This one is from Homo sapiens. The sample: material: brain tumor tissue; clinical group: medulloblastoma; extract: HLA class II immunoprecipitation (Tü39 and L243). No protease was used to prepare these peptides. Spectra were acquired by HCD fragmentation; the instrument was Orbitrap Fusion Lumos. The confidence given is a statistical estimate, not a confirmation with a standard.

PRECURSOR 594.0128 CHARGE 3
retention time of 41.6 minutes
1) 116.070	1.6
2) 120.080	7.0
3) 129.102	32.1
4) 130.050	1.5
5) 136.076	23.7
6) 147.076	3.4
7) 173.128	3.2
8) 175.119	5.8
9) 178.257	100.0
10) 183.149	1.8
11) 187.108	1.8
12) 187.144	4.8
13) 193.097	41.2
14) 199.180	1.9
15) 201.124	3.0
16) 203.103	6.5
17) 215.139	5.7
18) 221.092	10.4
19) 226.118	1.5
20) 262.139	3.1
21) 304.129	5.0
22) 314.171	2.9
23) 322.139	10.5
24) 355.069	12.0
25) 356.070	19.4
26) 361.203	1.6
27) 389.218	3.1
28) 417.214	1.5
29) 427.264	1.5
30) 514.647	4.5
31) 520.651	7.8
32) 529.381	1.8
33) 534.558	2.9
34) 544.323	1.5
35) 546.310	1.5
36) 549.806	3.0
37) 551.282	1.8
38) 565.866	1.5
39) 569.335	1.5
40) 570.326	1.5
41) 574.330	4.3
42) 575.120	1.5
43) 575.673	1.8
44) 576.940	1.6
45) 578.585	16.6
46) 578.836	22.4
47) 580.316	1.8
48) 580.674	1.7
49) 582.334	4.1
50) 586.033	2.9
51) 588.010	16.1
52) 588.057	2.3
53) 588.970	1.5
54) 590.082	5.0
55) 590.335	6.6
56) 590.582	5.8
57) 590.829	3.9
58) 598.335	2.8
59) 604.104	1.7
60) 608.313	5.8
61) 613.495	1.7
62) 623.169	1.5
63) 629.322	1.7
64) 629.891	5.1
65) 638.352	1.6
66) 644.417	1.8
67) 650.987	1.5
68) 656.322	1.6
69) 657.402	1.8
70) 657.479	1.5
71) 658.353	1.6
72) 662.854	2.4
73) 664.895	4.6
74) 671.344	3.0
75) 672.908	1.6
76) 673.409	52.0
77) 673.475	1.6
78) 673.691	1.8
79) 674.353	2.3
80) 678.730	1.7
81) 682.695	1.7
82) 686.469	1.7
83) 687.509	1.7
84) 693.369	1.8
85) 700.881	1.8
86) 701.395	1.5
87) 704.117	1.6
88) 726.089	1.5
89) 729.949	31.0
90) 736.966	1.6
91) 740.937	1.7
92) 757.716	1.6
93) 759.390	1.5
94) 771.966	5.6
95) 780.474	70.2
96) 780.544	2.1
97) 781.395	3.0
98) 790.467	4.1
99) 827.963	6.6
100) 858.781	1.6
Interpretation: GYTISQVRSMKILKR
Estimated confidence: high
Elemental formula: C78H138N24O21S | Monoisotopic mass: 1779.0189 Da | Precursor error: -1.3 ppm | Intensity explained: 45% | Bond coverage: 8 of 14 | Protein match: Olfactomedin-like protein 3 (OLFML3, Q9NRN5) | Location: 136-150 | Species: Homo sapiens | Precursor neutral mass: 1779.017 Da | Residues the ladder does not order: G1-Y2, V7-M10, I12-K14
Annotated peaks: 780.47 is y13++, 673.41 is y11++, 193.10 is a2, 729.95 is y12++, 136.08 is Imm-Y, 588.01 is prec-H2O+++, 322.14 is b3, 221.09 is b2, 520.65 is y13+++, 175.12 is y1, 215.14 is internal TI, 771.97 is y13-NH3++, 629.89 is y10++, 304.13 is b3-H2O, 187.14 is internal TI-CO, 664.90 is y11-NH3++, 173.13 is internal IS-CO, 201.12 is internal IS, 674.35 is b12-NH3++, 529.38 is y4, 565.87 is y9++, 657.48 is y5, 417.21 is b4-H2O